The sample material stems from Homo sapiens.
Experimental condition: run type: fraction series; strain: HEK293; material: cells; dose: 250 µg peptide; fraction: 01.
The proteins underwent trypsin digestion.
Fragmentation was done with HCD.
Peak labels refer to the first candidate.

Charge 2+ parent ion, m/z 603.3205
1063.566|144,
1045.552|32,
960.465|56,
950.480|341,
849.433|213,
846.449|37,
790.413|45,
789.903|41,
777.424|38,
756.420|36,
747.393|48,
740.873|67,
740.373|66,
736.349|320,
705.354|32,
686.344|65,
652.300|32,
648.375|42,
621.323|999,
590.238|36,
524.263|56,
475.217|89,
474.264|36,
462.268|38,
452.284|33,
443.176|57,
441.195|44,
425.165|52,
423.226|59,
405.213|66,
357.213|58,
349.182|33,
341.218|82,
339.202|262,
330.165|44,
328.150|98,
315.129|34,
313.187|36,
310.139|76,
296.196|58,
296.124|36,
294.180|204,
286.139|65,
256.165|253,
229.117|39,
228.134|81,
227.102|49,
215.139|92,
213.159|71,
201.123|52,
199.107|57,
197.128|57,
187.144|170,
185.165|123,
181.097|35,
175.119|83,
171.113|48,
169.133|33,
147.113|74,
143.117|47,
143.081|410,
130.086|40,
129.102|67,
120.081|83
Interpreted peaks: 120.081 imm F, 129.102 y1-H2O, 130.086 y1-NH3, 143.081 b1, 147.113 y1, 171.113 internal PT-CO, 181.097 internal PT-H2O, 187.144 internal LT-CO, 197.128 internal LT-H2O, 199.107 internal PT, 201.123 internal ID-CO, 215.139 internal LT, 229.117 internal ID, 256.165 b2, 294.180 y2, 310.139 internal PTE-H2O, 328.150 internal PTE, 330.165 internal TID, 339.202 b3-H2O, 357.213 b3, 405.213 y3-H2O, 423.226 y3, 443.176 internal DPTE, 452.284 b4-H2O, 475.217 internal PTEF, 621.323 y5, 736.349 y6, 849.433 y7, 950.480 y8, 1045.552 y9-H2O, 1063.566 y9
Likeliest peptide: (carb)-VLTIDPTEFK, high, 99%
Modifications: carbamylation on the N-terminus
Formula: C55H88N12O18
Theoretical neutral mass: 1204.6340 Da
Precursor error: -6.2 ppm
Matched intensity: 73%
Bond coverage: 8 of 9
Protein: Coatomer subunit alpha (COPA, P53621)
Order not fixed by the main ion series: P6-T7